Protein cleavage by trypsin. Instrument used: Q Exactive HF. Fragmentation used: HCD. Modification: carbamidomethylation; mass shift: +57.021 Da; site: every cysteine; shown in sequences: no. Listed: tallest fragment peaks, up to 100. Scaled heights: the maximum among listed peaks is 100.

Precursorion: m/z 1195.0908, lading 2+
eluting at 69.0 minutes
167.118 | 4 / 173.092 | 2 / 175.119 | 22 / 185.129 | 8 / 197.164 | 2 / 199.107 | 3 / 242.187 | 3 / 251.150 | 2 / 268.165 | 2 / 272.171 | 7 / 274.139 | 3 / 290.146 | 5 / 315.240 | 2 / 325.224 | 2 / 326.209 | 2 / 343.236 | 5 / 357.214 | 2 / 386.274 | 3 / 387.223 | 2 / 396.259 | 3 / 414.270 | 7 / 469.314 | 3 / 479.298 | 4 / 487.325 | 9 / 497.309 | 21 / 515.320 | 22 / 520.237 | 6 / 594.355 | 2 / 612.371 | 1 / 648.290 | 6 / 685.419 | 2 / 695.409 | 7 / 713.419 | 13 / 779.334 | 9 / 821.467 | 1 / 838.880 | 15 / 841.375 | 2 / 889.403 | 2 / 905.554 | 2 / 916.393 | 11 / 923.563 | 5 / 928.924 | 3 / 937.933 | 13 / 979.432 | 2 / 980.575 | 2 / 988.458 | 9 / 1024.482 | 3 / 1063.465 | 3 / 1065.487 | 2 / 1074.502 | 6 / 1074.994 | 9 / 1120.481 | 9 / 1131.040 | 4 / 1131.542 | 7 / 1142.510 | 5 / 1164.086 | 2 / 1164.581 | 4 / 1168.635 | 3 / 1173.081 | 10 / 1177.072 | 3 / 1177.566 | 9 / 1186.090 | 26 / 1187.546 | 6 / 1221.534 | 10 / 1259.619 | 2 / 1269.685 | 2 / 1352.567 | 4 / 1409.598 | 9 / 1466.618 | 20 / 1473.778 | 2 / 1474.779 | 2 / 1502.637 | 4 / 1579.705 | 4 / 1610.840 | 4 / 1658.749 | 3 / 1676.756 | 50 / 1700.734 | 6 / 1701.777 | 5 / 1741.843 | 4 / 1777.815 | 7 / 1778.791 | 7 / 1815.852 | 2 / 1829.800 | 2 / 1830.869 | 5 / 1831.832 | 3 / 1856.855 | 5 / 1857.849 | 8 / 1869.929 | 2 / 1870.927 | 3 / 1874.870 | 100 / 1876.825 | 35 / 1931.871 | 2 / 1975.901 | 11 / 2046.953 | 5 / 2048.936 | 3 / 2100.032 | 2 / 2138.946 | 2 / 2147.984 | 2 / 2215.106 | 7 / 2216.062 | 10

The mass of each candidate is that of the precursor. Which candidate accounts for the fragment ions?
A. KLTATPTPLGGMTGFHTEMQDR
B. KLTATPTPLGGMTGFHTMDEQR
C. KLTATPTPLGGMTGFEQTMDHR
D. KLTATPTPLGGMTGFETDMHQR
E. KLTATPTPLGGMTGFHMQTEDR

Answer: E (KLTATPTPLGGMTGFHMQTEDR). For the b and y ions, the match counts are 36 for A, 34 for B, 32 for C, 32 for D and 39 for E.

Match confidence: confident
Annotation: 173.092 is internal TA; 175.119 is y1+; 199.107 is internal TP; 242.187 is b2+; 268.165 is internal PLG; 274.139 is internal TAT; 290.146 is y2+; 315.240 is a3+; 325.224 is b3-H2O+; 326.209 is b3-NH3+; 343.236 is b3+; 386.274 is a4+; 387.223 is internal LTAT; 396.259 is b4-H2O+; 414.270 is b4+; 487.325 is a5+; 497.309 is b5-H2O+; 515.320 is b5+; 520.237 is y4+; 594.355 is b6-H2O+; 612.371 is b6+; 648.290 is y5+; 695.409 is b7-H2O+; 713.419 is b7+; 779.334 is y6+; 838.880 is y15++; 889.403 is y16++; 905.554 is b9-H2O+; 916.393 is y7+; 923.563 is b9+; 928.924 is y17-H2O++; 937.933 is y17++; 980.575 is b10+; 988.458 is y18++; 1063.465 is y8+; 1065.487 is y20-H2O++; 1074.502 is y20++; 1120.481 is y9+; 1131.040 is y21++; 1131.542 is y21++ isotope; 1168.635 is b12+; 1186.090 is parent-H2O++; 1221.534 is y10+; 1269.685 is b13+; 1352.567 is y11+; 1409.598 is y12+; 1466.618 is y13+; 1473.778 is b15+; 1474.779 is b15+ isotope; 1579.705 is y14+; 1610.840 is b16+; 1658.749 is y15-H2O+; 1676.756 is y15+; 1777.815 is y16+; 1856.855 is y17-H2O+; 1857.849 is y17-NH3+; 1869.929 is b18+; 1870.927 is b18+ isotope; 1874.870 is y17+; 1975.901 is y18+; 2046.953 is y19+; 2100.032 is b20+; 2147.984 is y20+